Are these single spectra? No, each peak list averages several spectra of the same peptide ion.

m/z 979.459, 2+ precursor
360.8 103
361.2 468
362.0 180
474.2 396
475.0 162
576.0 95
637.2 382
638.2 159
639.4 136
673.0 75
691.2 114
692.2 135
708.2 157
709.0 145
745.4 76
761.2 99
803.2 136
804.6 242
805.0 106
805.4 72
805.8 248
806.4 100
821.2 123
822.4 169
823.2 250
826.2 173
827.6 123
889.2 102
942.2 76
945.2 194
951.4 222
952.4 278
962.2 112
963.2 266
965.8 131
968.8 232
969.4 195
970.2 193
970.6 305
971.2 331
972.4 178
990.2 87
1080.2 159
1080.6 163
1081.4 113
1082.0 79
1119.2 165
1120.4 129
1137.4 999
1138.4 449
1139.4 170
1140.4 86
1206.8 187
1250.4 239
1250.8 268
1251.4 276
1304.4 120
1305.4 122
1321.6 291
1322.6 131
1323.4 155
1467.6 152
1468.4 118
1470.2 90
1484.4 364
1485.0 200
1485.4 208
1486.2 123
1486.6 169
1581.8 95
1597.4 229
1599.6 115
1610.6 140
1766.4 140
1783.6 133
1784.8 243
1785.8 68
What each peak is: 361.2 y2, 474.2 y3, 637.2 y4, 822.4 y6, 951.4 y7, 1080.6 y8, 1137.4 y9, 1610.6 y13, 805.8 y13^2, 821.2 b7, 1321.6 b12, 1484.4 b13, 1783.6 b15, 803.2 b7-H2O, 1304.4 b12-NH3, 1467.6 b13-NH3, 708.2 b6 or y5, 1250.4 b11 or y10, 970.6 p-H2O^2, 971.2 p-NH3^2, 638.2 y4 isotope, 1081.4 y8 isotope, 1138.4 y9 isotope, 1305.4 b12-NH3 isotope, 1322.6 b12 isotope, 1468.4 b13-NH3 isotope
Proposed peptide: ALYNDMLGEENAYLWR, probability 99%
PTMs: none; Monoisotopic mass: 1956.9040 Da; Explained intensity: 46%; Order not shown by the fragments: A1-Y3, N4-L7, N11-A12

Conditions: Organism: Danio rerio. Fragmentation was carried out by CID. The fragment scans are low resolution (about ±0.5 m/z).